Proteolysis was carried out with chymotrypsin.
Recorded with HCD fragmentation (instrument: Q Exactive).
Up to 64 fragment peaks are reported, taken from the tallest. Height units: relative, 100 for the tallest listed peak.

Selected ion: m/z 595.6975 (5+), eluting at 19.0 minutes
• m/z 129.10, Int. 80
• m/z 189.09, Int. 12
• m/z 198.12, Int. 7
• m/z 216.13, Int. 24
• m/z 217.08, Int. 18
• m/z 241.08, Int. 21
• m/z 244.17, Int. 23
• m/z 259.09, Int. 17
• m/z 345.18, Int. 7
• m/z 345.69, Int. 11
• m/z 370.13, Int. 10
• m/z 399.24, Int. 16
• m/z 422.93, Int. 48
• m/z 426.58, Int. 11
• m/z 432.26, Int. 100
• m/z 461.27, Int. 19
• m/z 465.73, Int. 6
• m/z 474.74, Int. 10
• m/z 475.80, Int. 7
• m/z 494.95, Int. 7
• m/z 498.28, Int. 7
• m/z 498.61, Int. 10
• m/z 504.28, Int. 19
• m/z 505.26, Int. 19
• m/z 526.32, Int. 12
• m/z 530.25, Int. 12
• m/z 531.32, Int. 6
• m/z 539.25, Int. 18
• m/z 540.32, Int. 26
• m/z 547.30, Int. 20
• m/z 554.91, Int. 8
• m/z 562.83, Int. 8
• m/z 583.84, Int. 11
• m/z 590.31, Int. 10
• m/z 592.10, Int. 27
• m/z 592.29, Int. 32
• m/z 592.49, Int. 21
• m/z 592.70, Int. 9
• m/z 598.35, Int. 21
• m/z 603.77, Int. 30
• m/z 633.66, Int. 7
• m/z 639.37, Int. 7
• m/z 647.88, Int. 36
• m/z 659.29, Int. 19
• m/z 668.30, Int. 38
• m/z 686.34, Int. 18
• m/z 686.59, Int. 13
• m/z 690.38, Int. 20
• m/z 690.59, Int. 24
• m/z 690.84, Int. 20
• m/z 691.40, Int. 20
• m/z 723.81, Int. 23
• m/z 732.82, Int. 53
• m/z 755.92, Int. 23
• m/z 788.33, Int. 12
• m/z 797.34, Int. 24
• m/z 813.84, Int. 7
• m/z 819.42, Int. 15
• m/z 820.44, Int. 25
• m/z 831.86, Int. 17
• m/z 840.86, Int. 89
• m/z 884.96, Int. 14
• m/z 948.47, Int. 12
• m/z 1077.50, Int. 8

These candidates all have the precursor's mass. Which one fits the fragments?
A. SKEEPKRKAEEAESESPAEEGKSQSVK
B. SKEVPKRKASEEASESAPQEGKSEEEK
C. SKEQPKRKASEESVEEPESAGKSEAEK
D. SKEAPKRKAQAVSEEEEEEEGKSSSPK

D
In terms of matched b and y ions, the counts are 3 for A, 2 for B, 3 for C and 29 for D.

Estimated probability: 0.99
Peak annotations: 432.26 is b12^3+ | 840.86 is y15^2+ | 129.10 is y1-18 | 732.82 is y13^2+ | 668.30 is y12^2+ | 647.88 is b12^2+ | 592.29 is p-17^5+ | 603.77 is y11^2+ | 592.10 is p-18^5+ | 820.44 is b15^2+ | 797.34 is y14^2+ | 216.13 is b2 | 755.92 is b14^2+ | 244.17 is y2 | 723.81 is y13-18^2+ | 241.08 is internal EE-18 | 592.49 is p-17^5+ iso1 | 598.35 is b11^2+ | 691.40 is b13^2+ | 547.30 is b15^3+ | 690.38 is y7 | 461.27 is b13^3+ | 504.28 is b14^3+ | 659.29 is y12-18^2+ | 505.26 is y5 | 539.25 is y10^2+ | 217.08 is internal SE | 831.86 is y15-18^2+ | 259.09 is internal EE | 399.24 is b7^2+ | 819.42 is y8 | 884.96 is b16^2+ | 948.47 is y9 | 788.33 is y14-18^2+ | 189.09 is internal SE-28 | 530.25 is y10-18^2+ | 345.69 is y7^2+ | 590.31 is b16^3+ | 474.74 is y9^2+ | 592.70 is p-17^5+ iso2 | 1077.50 is y10 | 562.83 is b10^2+ | 639.37 is b12-17^2+ | 345.18 is b3 | 198.12 is b2-18 | 465.73 is y9-18^2+